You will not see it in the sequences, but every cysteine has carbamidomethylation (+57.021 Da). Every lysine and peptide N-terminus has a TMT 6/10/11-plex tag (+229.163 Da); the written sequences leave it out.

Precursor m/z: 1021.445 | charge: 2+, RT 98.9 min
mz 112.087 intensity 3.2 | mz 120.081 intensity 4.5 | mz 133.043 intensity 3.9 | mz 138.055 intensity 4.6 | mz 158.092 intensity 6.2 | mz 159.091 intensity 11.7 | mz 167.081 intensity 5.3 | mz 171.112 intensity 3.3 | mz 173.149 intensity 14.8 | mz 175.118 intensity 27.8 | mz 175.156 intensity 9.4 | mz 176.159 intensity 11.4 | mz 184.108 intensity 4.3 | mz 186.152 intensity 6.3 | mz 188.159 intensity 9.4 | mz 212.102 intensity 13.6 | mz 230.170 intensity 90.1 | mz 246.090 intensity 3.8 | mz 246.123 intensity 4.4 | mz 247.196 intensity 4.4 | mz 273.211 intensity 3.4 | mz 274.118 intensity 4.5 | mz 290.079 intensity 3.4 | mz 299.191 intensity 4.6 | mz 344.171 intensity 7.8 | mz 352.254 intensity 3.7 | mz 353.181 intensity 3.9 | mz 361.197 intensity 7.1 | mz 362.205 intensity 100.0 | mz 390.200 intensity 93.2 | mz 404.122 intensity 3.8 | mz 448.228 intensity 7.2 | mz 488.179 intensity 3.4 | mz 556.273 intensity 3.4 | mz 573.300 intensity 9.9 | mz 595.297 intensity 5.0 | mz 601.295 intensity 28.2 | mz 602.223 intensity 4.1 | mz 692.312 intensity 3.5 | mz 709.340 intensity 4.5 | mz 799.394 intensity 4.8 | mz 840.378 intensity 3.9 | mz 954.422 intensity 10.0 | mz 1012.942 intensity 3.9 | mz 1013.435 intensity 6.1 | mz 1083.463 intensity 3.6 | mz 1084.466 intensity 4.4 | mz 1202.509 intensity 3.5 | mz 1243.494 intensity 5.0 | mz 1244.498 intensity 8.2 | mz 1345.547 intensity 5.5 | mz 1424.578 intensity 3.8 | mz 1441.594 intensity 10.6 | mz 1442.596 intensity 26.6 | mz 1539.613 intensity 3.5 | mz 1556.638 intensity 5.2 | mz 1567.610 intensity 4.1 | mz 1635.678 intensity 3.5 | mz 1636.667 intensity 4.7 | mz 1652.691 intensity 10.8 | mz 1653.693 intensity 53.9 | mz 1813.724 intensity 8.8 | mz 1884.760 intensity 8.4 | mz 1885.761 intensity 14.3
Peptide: CPNPTCENMNFSWR (prob. 99%)
Monoisotopic mass: 2040.8807 Da | Cleavages seen: 11 of 13 | Measured neutral mass: 2040.875 Da
What each peak is:
112.087	imm R-NH3
120.081	imm F
133.043	imm C(cam)
158.092	y1-NH3+
159.091	imm W
175.118	y1+
184.108	int PN-CO
212.102	int PN
230.170	intact tag
246.090	int NM
246.123	int SW-CO
274.118	int SW
290.079	int CE
344.171	y2-NH3+
361.197	y2+
362.205	a1+
390.200	b1+
404.122	int CEN
448.228	y3+
488.179	int PTCE
573.300	a3+
595.297	y4+
601.295	b3+
602.223	int PTCEN
692.312	y5-NH3+
709.340	y5+
799.394	b5+
840.378	y6+
954.422	y7+
1083.463	y8+
1084.466	y8+ iso1
1202.509	b8+
1243.494	y9+
1424.578	y11-NH3+
1441.594	y11+
1652.691	y13+

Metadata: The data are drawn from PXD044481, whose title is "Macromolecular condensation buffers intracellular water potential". Derived from Mus musculus. Sample conditions: material: primary lung fibroblasts; tmt channels: control, hypoosmotic, hyperosmotic, low temperature, high temperature (duplicates) mixed in one run. Cleavage enzyme: trypsin. Acquired on Q Exactive with HCD.